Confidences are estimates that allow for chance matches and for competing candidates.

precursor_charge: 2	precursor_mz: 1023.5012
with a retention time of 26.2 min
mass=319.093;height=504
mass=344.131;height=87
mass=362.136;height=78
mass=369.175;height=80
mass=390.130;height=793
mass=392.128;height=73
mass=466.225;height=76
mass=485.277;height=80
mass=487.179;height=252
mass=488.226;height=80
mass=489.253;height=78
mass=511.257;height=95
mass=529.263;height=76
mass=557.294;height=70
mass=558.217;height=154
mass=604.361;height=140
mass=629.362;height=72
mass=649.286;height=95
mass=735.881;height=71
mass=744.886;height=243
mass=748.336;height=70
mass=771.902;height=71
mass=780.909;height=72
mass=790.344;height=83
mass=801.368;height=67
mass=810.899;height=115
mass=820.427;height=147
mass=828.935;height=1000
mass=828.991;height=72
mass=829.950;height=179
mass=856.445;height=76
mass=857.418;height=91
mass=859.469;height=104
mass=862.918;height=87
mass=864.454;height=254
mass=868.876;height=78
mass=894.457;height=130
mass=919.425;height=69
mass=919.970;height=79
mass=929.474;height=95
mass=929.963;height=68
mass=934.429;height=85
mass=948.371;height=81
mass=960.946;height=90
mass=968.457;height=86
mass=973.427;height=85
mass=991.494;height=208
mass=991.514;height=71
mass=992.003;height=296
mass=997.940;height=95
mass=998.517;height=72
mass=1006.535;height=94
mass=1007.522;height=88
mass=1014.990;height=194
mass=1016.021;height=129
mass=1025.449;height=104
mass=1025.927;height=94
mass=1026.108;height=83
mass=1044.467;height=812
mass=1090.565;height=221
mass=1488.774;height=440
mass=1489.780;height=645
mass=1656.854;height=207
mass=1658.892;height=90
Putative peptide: [+42.0106]-M[+15.9949]EAPAPSLTEEDLTEVKK (prob. 0.90)
PTMs: acetylation on the N-terminus and oxidation on M1; Monoisotopic mass: 2044.9875 Da; Precursor mass error: +0.2 ppm; Intensity explained: 57%; Bonds covered: 6 of 17; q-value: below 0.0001; Protein: B-cell lymphoma/leukemia 10 (Bcl10, Q9Z0H7); Organism: Mus musculus; Measured neutral mass: 2044.988 Da
Fragment annotation:
y5: 604.361
y9: 1090.565
y13: 1488.774
y13²⁺: 744.886
y15: 1656.854
y15²⁺: 828.935
y16²⁺: 864.454
b2: 319.093
b3: 390.130
b4: 487.179
b5: 558.217
y13-H2O²⁺: 735.881
y14-NH3²⁺: 771.902
y15-NH3²⁺: 820.427
y17-H2O²⁺: 919.970
a3: 362.136
prec-CH4SO²⁺: 991.494
prec-NH3²⁺: 1014.990
internal-EAPA: 369.175
prec-CH4SO²⁺ 13C: 992.003
y13 13C: 1489.780

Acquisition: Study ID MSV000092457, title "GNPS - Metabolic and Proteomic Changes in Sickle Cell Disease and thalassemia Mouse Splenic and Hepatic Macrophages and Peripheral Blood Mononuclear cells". The origin of the sample is Mus musculus. The sample: material: spleen macrophages; health: beta-thalassemia; genotype: Hbbth3/+ (heterozygous beta1/beta2 globin deletion). Proteins were subjected to digestion with trypsin. Run on timsTOF Pro 2.